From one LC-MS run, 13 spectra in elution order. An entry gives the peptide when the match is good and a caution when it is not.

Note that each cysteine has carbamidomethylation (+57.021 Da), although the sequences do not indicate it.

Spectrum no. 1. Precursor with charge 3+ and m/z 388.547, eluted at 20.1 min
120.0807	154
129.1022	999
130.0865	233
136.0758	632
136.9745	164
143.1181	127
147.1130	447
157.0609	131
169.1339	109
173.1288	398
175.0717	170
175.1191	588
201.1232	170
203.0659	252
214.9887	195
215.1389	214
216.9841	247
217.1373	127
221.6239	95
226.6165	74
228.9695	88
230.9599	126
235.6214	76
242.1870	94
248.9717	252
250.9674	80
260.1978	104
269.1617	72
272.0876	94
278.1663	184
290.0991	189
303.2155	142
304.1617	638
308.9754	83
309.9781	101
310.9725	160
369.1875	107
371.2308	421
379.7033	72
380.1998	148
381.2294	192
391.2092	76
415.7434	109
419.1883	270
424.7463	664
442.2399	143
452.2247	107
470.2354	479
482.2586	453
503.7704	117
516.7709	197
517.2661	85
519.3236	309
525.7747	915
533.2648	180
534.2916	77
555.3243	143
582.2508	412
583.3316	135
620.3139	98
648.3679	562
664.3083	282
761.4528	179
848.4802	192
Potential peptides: {"LSDSLETTK(me)R": 0.60, "LSDSLE(me)TTKR": 0.05, "something unlisted": 0.35}
These differ only in where the modification sits.
Peak identities (best match): 175.12 y1; 519.32 y4; 648.37 y5; 761.45 y6; 381.23 y6²⁺; 848.48 y7; 424.75 y7²⁺; 482.26 y8²⁺; 525.77 y9²⁺; 201.12 b2; 415.74 y7-H2O²⁺; 516.77 y9-H2O²⁺; 517.27 y9-NH3²⁺; 173.13 a2; 272.09 int(SDS-H2O); 290.10 int(SDS)

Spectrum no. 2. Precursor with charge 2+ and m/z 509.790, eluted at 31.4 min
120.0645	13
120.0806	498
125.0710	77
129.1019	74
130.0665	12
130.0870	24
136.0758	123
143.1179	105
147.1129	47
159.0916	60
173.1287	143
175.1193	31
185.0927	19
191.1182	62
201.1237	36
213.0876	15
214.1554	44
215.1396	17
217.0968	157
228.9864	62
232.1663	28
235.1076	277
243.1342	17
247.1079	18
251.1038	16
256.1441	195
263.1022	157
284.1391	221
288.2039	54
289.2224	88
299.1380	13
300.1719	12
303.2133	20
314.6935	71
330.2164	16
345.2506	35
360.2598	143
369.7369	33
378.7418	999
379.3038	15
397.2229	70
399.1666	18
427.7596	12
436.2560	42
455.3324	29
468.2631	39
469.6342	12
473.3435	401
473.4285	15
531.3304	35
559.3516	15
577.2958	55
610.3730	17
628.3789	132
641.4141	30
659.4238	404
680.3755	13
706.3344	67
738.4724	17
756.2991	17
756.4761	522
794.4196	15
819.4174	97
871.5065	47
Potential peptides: {"FDPWLAK(me)K": 0.90}
Molecular formula: C51H75N11O11
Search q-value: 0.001
Peak identities: 147.11 y1; 289.22 y2; 360.26 y3; 473.34 y4; 659.42 y5; 330.22 y5²⁺; 756.48 y6; 378.74 y6²⁺; 871.51 y7; 436.26 y7²⁺; 263.10 b2; 129.10 y1-H2O; 130.09 y1-NH3; 455.33 y4-H2O; 235.11 a2; 185.09 int(DP-CO); 213.09 int(DP); 214.16 int(AK(me)); 256.14 int(PW-CO); 284.14 int(PW); 300.17 int(WL); 397.22 int(PWL); 399.17 int(DPW); 468.26 int(PWLA); 610.37 int(PWLAK(me)); 120.08 imm(F); 159.09 imm(W)

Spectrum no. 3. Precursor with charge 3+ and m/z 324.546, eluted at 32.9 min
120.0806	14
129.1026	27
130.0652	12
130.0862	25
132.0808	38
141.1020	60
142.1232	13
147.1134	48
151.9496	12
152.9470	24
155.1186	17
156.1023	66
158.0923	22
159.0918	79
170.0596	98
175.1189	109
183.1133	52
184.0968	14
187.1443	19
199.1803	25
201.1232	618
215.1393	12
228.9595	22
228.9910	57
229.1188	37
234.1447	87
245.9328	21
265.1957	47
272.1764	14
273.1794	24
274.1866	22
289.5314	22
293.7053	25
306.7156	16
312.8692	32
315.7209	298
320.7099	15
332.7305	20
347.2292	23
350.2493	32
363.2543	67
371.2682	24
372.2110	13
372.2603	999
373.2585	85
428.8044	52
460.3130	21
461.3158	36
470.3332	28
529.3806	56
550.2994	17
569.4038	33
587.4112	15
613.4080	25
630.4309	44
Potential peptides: {"DILTK(me)IVR": 0.90}
Molecular formula: C44H82N12O12
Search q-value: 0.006
Peak identities: 175.12 y1; 274.19 y2; 529.38 y4; 265.20 y4²⁺; 630.43 y5; 315.72 y5²⁺; 372.26 y6²⁺; 428.80 y7²⁺; 229.12 b2; 158.09 y1-NH3; 613.41 y5-NH3; 306.72 y5-H2O²⁺; 363.25 y6-H2O²⁺; 201.12 a2; 187.14 int(LT-CO); 215.14 int(LT); 470.33 int(ILTK(me))

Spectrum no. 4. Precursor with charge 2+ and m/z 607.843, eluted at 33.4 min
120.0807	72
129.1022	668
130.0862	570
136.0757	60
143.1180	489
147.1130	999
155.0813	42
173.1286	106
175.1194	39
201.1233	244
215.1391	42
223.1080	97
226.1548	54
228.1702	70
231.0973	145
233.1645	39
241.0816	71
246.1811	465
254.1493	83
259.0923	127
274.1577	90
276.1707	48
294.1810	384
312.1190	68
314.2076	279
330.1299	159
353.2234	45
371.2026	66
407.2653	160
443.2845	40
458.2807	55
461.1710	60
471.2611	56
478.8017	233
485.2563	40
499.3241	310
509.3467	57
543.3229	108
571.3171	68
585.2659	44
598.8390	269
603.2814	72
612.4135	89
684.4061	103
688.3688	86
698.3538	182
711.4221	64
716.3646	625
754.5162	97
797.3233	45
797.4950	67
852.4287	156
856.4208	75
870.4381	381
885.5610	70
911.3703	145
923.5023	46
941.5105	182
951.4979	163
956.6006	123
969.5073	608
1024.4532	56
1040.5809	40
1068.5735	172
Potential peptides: {"EEAMK(me)IPGVVK": 0.90}
Molecular formula: C54H95N13O16S
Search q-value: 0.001
Peak identities: 147.11 y1; 246.18 y2; 499.32 y5; 612.41 y6; 754.52 y7; 885.56 y8; 443.28 y8²⁺; 956.60 y9; 478.80 y9²⁺; 543.32 y10²⁺; 259.09 b2; 330.13 b3; 461.17 b4; 603.28 b5; 716.36 b6; 870.44 b8; 969.51 b9; 485.26 b9²⁺; 1068.57 b10; 129.10 y1-H2O; 130.09 y1-NH3; 228.17 y2-H2O; 241.08 b2-H2O; 312.12 b3-H2O; 585.27 b5-H2O; 698.35 b6-H2O; 852.43 b8-H2O; 951.50 b9-H2O; 231.10 a2; 688.37 a6; 941.51 a9; 1040.58 a10; 598.84 parent-H2O²⁺; 155.08 int(PG); 254.15 int(PGV); 274.16 int(MK(me)); 458.28 int(AMK(me)I)

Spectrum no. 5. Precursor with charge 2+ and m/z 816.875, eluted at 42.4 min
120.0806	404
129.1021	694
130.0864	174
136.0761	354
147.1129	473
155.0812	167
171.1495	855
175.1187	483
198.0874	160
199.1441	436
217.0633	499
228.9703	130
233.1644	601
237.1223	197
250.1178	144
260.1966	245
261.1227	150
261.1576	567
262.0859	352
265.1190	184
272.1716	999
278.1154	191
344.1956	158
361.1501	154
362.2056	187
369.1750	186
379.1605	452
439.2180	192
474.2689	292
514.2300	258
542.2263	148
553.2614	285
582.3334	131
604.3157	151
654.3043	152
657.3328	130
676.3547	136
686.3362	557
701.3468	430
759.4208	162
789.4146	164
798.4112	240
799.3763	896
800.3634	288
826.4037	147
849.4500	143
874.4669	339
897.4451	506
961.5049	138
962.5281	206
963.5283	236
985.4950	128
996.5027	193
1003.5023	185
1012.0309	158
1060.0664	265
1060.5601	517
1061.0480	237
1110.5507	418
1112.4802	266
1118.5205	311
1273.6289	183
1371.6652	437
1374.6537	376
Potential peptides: unknown

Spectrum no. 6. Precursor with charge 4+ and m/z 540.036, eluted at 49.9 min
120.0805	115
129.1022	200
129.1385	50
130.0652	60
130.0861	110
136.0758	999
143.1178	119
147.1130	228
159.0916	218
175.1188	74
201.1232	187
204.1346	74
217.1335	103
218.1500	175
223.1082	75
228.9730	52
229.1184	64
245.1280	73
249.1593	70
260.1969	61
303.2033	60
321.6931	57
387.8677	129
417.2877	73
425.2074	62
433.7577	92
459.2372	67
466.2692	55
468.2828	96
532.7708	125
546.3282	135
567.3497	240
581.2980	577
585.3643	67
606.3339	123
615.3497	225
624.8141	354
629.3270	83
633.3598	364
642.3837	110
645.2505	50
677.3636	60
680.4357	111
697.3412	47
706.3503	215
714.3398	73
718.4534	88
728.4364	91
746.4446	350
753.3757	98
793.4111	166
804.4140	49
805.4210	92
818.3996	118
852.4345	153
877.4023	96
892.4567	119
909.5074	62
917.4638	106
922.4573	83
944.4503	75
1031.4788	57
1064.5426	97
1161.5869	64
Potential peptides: {"K(me)FLE(me)SLYSPFVGREEEAK": 0.90}
Molecular formula: C100H153N23O30
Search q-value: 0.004
Peak identities: 147.11 y1; 218.15 y2; 818.40 y7; 917.46 y8; 459.24 y8²⁺; 1064.54 y9; 532.77 y9²⁺; 1161.59 y10; 581.30 y10²⁺; 387.87 y10³⁺; 624.81 y11²⁺; 706.35 y12²⁺; 546.33 b4; 633.36 b5; 746.44 b6; 909.51 b7; 129.10 y1-H2O; 130.09 y1-NH3; 201.12 y2-NH3; 697.34 y12-H2O²⁺; 615.35 b5-H2O; 728.44 b6-H2O; 718.45 a6; 217.13 int(PF-CO); 245.13 int(PF); 120.08 imm(F); 136.08 imm(Y)

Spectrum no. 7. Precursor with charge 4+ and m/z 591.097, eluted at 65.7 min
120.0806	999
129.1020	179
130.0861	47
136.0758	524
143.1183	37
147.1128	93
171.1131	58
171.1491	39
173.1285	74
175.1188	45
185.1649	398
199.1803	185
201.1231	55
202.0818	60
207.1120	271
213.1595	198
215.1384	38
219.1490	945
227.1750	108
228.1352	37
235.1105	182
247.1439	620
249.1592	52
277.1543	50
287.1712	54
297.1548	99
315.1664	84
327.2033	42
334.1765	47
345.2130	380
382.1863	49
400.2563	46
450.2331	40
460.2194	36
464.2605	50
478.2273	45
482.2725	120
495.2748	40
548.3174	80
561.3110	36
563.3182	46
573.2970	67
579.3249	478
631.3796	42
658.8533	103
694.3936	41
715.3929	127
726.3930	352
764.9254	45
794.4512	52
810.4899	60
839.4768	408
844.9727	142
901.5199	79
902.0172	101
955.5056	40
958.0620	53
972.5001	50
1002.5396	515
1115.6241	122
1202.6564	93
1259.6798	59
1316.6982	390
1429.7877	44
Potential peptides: none found

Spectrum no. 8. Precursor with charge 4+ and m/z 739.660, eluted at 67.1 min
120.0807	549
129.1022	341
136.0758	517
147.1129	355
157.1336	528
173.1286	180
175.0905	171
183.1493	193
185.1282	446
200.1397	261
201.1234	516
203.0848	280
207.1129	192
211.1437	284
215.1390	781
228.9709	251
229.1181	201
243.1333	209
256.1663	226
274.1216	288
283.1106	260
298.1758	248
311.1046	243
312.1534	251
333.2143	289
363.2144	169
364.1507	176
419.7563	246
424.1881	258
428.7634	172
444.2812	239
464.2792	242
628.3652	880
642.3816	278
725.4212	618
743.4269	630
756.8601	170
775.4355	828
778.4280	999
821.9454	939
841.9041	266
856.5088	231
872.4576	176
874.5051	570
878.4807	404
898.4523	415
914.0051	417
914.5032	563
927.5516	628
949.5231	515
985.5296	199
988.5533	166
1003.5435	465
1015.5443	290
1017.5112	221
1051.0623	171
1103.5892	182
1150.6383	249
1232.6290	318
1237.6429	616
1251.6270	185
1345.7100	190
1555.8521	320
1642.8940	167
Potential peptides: {"GK(me)EVTLTIAMAAISPLIEDKNHYISVK": 0.85, "something unlisted": 0.15}
Molecular formula: C133H223N33O40S
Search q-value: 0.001
Peak identities: 147.11 y1; 333.21 y3; 988.55 y8; 1103.59 y9; 1232.63 y10; 1345.71 y11; 1555.85 y13; 778.43 y13²⁺; 1642.89 y14; 821.95 y14²⁺; 878.48 y15²⁺; 914.01 y16²⁺; 949.52 y17²⁺; 200.14 b2; 642.38 b6; 743.43 b7; 856.51 b8; 428.76 b8²⁺; 927.55 b9; 464.28 b9²⁺; 129.10 y1-H2O; 215.14 y4-NH3²⁺; 312.15 b3-NH3; 725.42 b7-H2O; 363.21 b7-H2O²⁺; 419.76 b8-H2O²⁺; 157.13 int(IA-CO); 173.13 int(VT-CO); 175.09 int(AM-CO); 183.15 int(PL-CO); 185.13 int(IA); 201.12 int(VT); 203.08 int(AM); 211.14 int(PL); 229.12 int(EV); 243.13 int(IE); 256.17 int(AAI); 274.12 int(AMA); 298.18 int(ISP); 136.08 imm(Y); 914.50 y16²⁺ M+1

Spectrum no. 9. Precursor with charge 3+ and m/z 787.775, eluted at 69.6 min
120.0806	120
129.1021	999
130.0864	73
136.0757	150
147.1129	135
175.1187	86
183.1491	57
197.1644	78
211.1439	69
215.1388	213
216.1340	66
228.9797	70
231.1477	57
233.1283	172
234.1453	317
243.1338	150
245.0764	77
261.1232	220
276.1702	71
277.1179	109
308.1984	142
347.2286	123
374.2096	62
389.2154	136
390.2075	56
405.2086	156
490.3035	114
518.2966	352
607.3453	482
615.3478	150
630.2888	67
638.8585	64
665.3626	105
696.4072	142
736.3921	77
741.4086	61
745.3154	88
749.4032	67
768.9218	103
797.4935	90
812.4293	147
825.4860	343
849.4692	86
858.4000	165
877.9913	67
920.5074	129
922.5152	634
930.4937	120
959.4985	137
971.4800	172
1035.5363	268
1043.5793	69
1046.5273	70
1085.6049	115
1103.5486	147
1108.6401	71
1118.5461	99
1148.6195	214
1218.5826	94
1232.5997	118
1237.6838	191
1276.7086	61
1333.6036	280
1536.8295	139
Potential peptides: unknown

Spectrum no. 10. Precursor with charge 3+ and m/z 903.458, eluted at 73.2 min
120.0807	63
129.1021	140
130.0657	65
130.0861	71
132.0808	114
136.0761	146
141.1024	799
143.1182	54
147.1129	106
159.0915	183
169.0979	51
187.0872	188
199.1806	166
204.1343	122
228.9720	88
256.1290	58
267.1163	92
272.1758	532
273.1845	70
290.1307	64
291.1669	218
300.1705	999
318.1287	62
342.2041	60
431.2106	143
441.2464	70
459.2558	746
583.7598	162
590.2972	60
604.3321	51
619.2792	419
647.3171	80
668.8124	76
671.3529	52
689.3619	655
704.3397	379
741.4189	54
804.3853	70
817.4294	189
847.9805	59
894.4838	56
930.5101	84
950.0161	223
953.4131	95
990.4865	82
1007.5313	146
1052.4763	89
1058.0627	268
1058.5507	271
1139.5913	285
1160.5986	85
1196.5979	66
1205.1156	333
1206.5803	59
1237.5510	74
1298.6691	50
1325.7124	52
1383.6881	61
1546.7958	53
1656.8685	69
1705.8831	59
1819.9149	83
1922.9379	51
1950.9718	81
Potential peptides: {"DSM(ox)AK(me)FNEVNAVVLGISVDPPFSNK": 0.15, "D(me)SM(ox)AKFNEVNAVVLGISVDPPFSNK": 0.10, "DSM(ox)AKFNE(me)VNAVVLGISVDPPFSNK": 0.10, "something unlisted": 0.65}
These differ only in where the modification sits.
Peak identities (best match): 147.11 y1; 689.36 y6; 804.39 y7; 990.49 y9; 1160.60 y11; 953.41 b8; 1052.48 b9; 583.76 b10²⁺; 1237.55 b11; 619.28 b11²⁺; 668.81 b12²⁺; 129.10 y1-H2O; 130.09 y1-NH3; 671.35 y6-H2O; 120.08 imm(F)

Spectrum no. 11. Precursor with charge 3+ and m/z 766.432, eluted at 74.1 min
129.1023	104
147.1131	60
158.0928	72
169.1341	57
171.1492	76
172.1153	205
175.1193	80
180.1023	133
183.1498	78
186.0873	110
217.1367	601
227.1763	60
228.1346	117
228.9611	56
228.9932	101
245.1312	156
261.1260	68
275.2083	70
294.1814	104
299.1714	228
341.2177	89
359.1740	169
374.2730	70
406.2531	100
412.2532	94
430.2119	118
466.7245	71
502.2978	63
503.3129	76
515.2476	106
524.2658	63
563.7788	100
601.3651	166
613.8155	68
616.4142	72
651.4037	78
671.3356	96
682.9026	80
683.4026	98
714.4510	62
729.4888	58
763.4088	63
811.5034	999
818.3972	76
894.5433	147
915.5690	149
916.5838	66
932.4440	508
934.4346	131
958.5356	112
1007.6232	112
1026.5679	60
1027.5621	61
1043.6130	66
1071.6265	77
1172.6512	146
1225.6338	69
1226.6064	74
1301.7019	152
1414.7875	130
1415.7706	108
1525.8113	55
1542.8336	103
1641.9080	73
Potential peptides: {"VVGMHFFNPPVLMPLVEIVR via the M+3 peak": 0.65, "something unlisted": 0.35}
Peak identities: 175.12 y1; 524.27 b5; 671.34 b6; 818.40 b7; 932.44 b8; 466.72 b8²⁺; 515.25 b9²⁺; 563.78 b10²⁺; 1225.63 b11; 158.09 y1-NH3; 171.15 a2

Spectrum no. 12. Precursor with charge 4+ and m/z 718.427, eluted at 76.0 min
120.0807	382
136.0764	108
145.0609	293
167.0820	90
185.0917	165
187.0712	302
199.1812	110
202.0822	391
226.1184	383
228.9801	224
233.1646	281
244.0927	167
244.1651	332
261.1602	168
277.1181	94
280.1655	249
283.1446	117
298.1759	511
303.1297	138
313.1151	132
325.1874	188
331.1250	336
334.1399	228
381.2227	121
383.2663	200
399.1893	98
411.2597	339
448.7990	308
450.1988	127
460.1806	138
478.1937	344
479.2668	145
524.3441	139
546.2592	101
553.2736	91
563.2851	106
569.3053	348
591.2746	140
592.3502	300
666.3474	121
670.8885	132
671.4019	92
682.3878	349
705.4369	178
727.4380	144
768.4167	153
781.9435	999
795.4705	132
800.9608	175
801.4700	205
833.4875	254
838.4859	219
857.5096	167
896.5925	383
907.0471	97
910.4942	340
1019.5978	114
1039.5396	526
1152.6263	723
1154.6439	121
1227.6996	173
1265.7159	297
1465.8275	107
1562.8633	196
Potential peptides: {"HIVEILQPQVIFLIESDPE(me)LILK(me)R": 0.35, "something unlisted": 0.65}
Peak identities: 896.59 y7; 448.80 y7²⁺; 1227.70 y10; 670.89 y11²⁺; 727.44 y12²⁺; 800.96 y13²⁺; 857.51 y14²⁺; 907.05 y15²⁺; 1019.60 y17²⁺; 479.27 b4; 592.35 b5; 705.44 b6; 833.49 b7; 120.08 imm(F)

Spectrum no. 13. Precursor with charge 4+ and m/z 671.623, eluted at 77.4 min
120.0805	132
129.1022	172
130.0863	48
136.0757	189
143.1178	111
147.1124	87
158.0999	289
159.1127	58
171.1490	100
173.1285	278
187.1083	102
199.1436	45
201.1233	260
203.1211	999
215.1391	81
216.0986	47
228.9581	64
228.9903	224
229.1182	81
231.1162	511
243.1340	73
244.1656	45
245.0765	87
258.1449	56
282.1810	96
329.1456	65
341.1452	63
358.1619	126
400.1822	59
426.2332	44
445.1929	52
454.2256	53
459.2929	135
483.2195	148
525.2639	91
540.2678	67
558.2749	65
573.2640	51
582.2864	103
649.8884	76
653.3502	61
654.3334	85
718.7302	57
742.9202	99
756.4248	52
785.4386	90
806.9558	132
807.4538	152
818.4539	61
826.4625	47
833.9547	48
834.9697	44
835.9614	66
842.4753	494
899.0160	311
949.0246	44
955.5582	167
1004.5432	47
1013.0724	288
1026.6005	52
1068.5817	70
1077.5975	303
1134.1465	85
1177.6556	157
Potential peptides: {"MVVSLEDLLAQADALRK(me)EIDALQK": 0.40, "MVVSLEDLLAQADALRKEID(me)ALQK": 0.25, "MVVSLEDLLAQADALRKE(me)IDALQK": 0.10, "MVVSLEDLLAQADALR(me)KEIDALQK": 0.10, "something unlisted": 0.15}
These differ only in where the modification sits.
Peak identities (best match): 147.11 y1; 459.29 y4; 649.89 y11²⁺; 742.92 y13²⁺; 806.96 y14²⁺; 842.48 y15²⁺; 899.02 y16²⁺; 955.56 y17²⁺; 1013.07 y18²⁺; 1077.60 y19²⁺; 718.73 y19³⁺; 1134.15 y20²⁺; 756.42 y20³⁺; 1177.66 y21²⁺; 785.44 y21³⁺; 818.45 y22³⁺; 231.12 b2; 129.10 y1-H2O; 130.09 y1-NH3; 258.14 y2-NH3; 833.95 y15-NH3²⁺; 1068.58 y19-H2O²⁺; 203.12 a2; 159.11 int(VS-CO); 171.15 int(VV-CO); 173.13 int(SL-CO); 187.11 int(VS); 199.14 int(VV); 201.12 int(SL); 215.14 int(LE-CO); 229.12 int(DL); 243.13 int(LE); 245.08 int(ED); 358.16 int(LED); 445.19 int(SLED); 807.45 y14²⁺ M+1

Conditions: Experimental condition: organism: Metallosphaera javensis and Candidatus Micrarchaeota ARM-1; material: whole cells; treatment: co-culture with symbiont ARM-1. The proteins underwent trypsin digestion. Acquisition details: instrument Orbitrap Exploris 480, fragmentation HCD.